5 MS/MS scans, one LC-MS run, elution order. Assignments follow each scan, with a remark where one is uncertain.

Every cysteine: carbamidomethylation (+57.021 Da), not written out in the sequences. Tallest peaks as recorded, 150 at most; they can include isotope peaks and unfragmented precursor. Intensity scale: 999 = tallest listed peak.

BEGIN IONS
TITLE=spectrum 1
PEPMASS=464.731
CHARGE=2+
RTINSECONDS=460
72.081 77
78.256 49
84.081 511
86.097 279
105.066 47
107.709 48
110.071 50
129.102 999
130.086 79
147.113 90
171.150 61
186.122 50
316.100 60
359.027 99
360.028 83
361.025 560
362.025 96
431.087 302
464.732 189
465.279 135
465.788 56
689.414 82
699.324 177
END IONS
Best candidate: KTYGSNMK 0.90
Chemical formula: C39H65N11O13S
Annotated peaks: immonium K-NH3 (84.081), y1-H2O (129.102), y1-NH3 (130.086), y1 (147.113), precursor++ (464.732), y6 (699.324)

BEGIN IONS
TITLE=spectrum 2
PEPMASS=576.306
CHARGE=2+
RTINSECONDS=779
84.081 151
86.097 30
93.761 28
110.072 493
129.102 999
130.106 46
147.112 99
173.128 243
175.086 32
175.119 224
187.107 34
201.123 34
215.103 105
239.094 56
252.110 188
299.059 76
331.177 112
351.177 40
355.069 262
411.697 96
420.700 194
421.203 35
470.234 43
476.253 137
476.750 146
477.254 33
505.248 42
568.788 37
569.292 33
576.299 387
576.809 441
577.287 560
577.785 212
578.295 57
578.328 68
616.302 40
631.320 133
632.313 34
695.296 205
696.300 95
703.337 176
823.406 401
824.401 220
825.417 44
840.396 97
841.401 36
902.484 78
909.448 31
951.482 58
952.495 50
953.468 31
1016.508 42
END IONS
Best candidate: SLKKEEFDR 0.95
Chemical formula: C50H82N14O17
Annotated peaks: immonium K-NH3 (84.081), immonium L/I (86.097), a2 (173.128), y1 (175.119), b2 (201.123), y7++ (476.253), y7++ 13C (476.750), y7++ 13C2 (477.254), y5 (695.296), y5 13C (696.300), y6 (823.406), y7 (951.482)

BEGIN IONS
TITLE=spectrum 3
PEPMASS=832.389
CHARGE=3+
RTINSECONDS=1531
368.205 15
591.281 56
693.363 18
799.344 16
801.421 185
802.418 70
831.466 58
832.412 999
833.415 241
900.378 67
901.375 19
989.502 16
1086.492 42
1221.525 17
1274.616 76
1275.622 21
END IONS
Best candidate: AASSTSAQSSSQQPSTSTPIGGNTSR 0.60
Annotated peaks: y6 (591.281), y8 (801.421), y8 13C (802.418), y10 (989.502), b13 (1221.525), y13 (1274.616), y13 13C (1275.622)

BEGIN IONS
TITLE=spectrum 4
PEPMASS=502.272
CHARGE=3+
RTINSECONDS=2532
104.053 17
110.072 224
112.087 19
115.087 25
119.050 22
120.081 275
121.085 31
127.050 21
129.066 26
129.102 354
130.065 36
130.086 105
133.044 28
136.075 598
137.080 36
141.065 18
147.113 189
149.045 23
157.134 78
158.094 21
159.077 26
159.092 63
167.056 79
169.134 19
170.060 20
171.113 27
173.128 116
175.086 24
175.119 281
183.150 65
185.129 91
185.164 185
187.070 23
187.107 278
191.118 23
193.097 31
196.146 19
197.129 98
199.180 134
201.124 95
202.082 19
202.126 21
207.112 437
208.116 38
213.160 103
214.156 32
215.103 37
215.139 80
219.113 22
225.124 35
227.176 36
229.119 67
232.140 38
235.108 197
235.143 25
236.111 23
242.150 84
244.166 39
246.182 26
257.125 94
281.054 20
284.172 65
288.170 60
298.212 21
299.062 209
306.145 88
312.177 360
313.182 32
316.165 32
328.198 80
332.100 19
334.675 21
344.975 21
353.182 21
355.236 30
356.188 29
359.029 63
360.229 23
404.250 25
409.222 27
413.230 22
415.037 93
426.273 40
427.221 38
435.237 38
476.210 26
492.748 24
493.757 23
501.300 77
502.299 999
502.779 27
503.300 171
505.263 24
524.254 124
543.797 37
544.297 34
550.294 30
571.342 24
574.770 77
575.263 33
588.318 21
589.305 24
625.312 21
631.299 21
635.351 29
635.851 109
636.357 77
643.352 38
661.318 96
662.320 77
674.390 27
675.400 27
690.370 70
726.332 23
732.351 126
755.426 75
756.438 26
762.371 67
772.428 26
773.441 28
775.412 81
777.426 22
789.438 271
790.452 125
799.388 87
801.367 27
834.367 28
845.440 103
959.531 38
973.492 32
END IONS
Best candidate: AYALIQIAHPDHR 0.99
Chemical formula: C68H105N21O18
Annotated peaks: immonium H (110.072), immonium R-NH3 (112.087), immonium Y (136.075), immonium Y 13C (137.080), y1-NH3 (158.094), y1 (175.119), a2 (207.112), a2 13C (208.116), b2 (235.108), b2 13C (236.111), ALI internal (298.212), b3 (306.145), y2 (312.177), y2 13C (313.182), LIQ internal (355.236), ALIQ internal (426.273), y4 (524.254), y9++ (543.797), y9++ 13C (544.297), b11-H2O++ (588.318), y11++ (635.851), y11++ 13C (636.357), b6-NH3 (643.352), y5 (661.318), y5 13C (662.320), y6 (732.351), b7 (773.441), y7 (845.440), y8 (973.492)

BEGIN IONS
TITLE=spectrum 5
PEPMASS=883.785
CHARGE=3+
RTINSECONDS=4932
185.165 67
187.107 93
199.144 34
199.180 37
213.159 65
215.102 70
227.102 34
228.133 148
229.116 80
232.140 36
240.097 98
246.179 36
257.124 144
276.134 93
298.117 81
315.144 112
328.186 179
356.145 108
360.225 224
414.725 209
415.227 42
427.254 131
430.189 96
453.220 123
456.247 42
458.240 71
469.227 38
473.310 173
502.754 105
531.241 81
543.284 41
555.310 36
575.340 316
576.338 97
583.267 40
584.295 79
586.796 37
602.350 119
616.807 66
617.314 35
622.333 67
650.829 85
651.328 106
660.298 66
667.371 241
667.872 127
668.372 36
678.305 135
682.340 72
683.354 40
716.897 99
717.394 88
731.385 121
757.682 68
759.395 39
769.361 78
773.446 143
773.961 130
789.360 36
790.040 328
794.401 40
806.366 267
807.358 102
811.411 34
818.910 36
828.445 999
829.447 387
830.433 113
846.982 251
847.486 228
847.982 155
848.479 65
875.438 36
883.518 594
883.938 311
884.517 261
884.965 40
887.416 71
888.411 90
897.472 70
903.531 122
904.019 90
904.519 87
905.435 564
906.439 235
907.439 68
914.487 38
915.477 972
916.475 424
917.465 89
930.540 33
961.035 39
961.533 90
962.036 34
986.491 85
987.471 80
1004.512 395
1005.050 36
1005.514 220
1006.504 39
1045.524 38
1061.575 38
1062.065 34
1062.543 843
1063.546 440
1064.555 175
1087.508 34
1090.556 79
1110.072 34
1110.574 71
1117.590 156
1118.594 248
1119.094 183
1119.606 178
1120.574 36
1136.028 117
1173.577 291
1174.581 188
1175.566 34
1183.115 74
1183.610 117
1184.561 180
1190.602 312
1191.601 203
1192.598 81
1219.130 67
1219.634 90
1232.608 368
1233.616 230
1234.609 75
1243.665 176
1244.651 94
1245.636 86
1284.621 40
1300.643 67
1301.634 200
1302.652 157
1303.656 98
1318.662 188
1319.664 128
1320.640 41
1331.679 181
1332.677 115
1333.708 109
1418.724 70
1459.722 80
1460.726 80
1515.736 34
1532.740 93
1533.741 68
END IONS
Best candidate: ADKDTFQVVLDVQQFSPEEINVK 0.99
Chemical formula: C118H185N29O40
Annotated peaks: VL-CO internal (185.165), DV-CO internal (187.107), VV internal (199.144), VL internal (213.159), DV internal (215.102), PE internal (227.102), QV internal (228.133), LD internal (229.116), y2 (246.179), b5-H2O++ (257.124), FQ internal (276.134), VLD internal (328.186), PEE internal (356.145), y3 (360.225), y7++ (414.725), y7++ 13C (415.227), VVLD internal (427.254), b4 (430.189), b8++ (453.220), LDVQ internal (456.247), y8++ (458.240), PEEI internal (469.227), y4 (473.310), b9++ (502.754), b5 (531.241), PEEIN internal (583.267), y10-H2O++ (586.796), y5 (602.350), b11++ (616.807), b11++ 13C (617.314), y11-H2O++ (650.829), y11-NH3++ (651.328), b6-H2O (660.298), b6 (678.305), PEEINV internal (682.340), y6 (731.385), b14++ (794.401), b7 (806.366), y7-NH3 (811.411), y7 (828.445), y7 13C (829.447), b8-H2O (887.416), b8-NH3 (888.411), y8-H2O (897.472), b8 (905.435), b8 13C (906.439), b8 13C2 (907.439), y8 (915.477), y8 13C (916.475), b9-H2O (986.491), b9-NH3 (987.471), b9 (1004.512), b9 13C (1005.514), y9-NH3 (1045.524), y9 (1062.543), y9 13C (1063.546), y9 13C2 (1064.555), y19++ (1110.574), b10 (1117.590), y10-NH3 (1173.577), y10-NH3 13C (1174.581), y10 (1190.602), y10 13C (1191.601), y10 13C2 (1192.598), b11 (1232.608), b11 13C (1233.616), b11 13C2 (1234.609), y11-H2O (1300.643), y11-NH3 (1301.634), y11 (1318.662), y11 13C (1319.664), b12 (1331.679), b12 13C (1332.677), b13 (1459.722), b13 13C (1460.726), y13-NH3 (1515.736), y13 (1532.740), y13 13C (1533.741)

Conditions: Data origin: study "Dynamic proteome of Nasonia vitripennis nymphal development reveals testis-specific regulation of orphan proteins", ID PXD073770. The sample under study is from Nasonia vitripennis. enzyme=trypsin. Instrument = Q Exactive HF.